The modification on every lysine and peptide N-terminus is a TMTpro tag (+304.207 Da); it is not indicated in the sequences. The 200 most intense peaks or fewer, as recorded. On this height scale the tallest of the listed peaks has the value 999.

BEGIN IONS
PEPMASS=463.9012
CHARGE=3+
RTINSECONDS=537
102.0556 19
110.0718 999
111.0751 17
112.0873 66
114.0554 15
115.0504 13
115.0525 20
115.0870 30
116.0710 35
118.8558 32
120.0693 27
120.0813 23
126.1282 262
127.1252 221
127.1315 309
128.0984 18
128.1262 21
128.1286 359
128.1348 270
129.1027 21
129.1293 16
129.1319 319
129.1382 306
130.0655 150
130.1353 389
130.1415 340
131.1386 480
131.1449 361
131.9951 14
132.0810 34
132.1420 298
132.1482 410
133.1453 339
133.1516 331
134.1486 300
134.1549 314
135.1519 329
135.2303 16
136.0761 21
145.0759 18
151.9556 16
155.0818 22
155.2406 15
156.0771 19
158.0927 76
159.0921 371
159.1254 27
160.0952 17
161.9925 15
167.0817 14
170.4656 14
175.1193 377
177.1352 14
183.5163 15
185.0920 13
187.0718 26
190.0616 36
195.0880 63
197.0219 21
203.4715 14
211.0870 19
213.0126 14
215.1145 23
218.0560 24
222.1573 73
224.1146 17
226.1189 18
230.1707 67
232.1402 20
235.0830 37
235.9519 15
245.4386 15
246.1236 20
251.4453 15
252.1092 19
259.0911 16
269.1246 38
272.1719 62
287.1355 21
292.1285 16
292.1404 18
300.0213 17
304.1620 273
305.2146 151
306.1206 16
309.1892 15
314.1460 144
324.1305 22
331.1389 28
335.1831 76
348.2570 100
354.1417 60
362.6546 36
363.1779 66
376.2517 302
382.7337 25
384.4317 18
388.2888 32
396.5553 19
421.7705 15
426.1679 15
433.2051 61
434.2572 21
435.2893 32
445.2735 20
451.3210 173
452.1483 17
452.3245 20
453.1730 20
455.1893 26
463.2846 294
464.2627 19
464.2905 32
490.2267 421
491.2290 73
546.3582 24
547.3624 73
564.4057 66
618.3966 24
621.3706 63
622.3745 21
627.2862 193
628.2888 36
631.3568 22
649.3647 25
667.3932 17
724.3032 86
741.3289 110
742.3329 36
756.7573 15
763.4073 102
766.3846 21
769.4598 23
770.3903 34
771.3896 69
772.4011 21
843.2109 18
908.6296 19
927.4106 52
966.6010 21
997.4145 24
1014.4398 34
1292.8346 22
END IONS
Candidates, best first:
#1 ASWNHGEER: high
Molecular formula: C53[13C]7H89N17[15N]2O19; Mass error: +4.3 ppm; Cleavages seen: 8 of 8; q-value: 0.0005; Species: Mus musculus; Neutral mass: 1388.682 Da; Residues the ladder does not order: none
Ion assignments:
y1: 175.1193
y2: 304.1620
y3: 433.2051
y4: 490.2267
y5: 627.2862
y5²⁺: 314.1460
y6: 741.3289
y7: 927.4106
y8: 1014.4398
b1: 376.2517
b3: 649.3647
b4: 763.4073
y1-NH3: 158.0927
y2-NH3: 287.1355
y6-NH3: 724.3032
y6-NH3²⁺: 362.6546
y8-NH3: 997.4145
b2-H2O: 445.2735
b3-H2O: 631.3568
a1: 348.2570
a2: 435.2893
a3: 621.3706
internal-GE: 187.0718
internal-HG: 195.0880
internal-NH-CO: 224.1146
internal-NH: 252.1092
internal-EE: 259.0911
internal-HGE-H2O: 306.1206
internal-HGE: 324.1305
internal-HGEE: 453.1730
immonium E: 102.0556
immonium H: 110.0718
immonium R-NH3: 112.0873
immonium W: 159.0921
tag ion: 305.2146
reporter: 126.1282
reporter: 127.1252
reporter: 127.1315
reporter: 128.1262
reporter: 128.1286
reporter: 128.1348
reporter: 129.1293
reporter: 129.1319
reporter: 129.1382
reporter: 130.1353
reporter: 130.1415
reporter: 131.1386
reporter: 131.1449
reporter: 132.1420
reporter: 132.1482
reporter: 133.1453
reporter: 133.1516
reporter: 134.1486
reporter: 134.1549
reporter: 135.1519
immonium H 13C: 111.0751
immonium W 13C: 160.0952
y4 13C: 491.2290
a3 13C: 622.3745
y5 13C: 628.2888
y6 13C: 742.3329

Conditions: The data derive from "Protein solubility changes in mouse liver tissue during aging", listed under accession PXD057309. The sample was taken from Mus musculus. The sample: run type: fraction series; material: liver; fraction: 22. Peptides were generated by digestion with trypsin. Acquired on Orbitrap Exploris 480 with HCD.